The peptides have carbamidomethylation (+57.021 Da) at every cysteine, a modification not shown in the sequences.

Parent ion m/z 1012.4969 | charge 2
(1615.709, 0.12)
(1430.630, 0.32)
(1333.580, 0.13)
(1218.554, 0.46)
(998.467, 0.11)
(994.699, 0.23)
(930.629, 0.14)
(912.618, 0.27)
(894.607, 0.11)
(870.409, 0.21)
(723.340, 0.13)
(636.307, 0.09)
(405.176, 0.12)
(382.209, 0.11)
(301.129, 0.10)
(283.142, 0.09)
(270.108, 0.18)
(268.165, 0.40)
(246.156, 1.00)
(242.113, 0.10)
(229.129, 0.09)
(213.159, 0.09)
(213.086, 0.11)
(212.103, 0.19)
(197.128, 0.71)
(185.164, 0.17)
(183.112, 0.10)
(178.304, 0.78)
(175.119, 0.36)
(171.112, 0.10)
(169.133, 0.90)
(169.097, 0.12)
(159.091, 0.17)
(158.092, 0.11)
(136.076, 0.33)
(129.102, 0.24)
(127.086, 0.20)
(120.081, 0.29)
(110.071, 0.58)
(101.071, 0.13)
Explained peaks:
175.119,y1 +R
246.156,y2 +A
636.307,y6
723.340,y7 +S
870.409,y8 +F
998.467,y9 +Q
1218.554,y11 +GY
1333.580,y12 +D
1430.630,y13 +P
1615.709,y15 +AN
213.159,b2 +LV
158.092,y1-17
229.129,y2-17
185.164,a2
268.165,int. PVA
270.108,int. PDG
283.142,int. ANP
382.209,int. PVAN
101.071,Q immonium
120.081,F immonium
136.076,Y immonium
Candidate sequences: {"LVPVANPDGYQFSFAGDAR": "confident"}
PTMs: none | Elemental formula: C92H134N24O28 | Monoisotopic mass: 2022.9799 Da | Precursor mass error: -0.3 ppm | Cleavages seen: 11 of 18 | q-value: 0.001 | Neutral mass: 2022.979 Da

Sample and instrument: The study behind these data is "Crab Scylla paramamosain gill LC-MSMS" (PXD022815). The sample material stems from Scylla paramamosain. Label-free proteomics of mud crab gills to study responses to low (5 ppt) and high (33 ppt) salinity compared with 25 ppt control, after 6 hours and 10 days of exposure. Three individuals per group were sampled. Protease used: trypsin. Fragmentation was carried out by HCD, with Orbitrap Fusion Lumos as the instrument.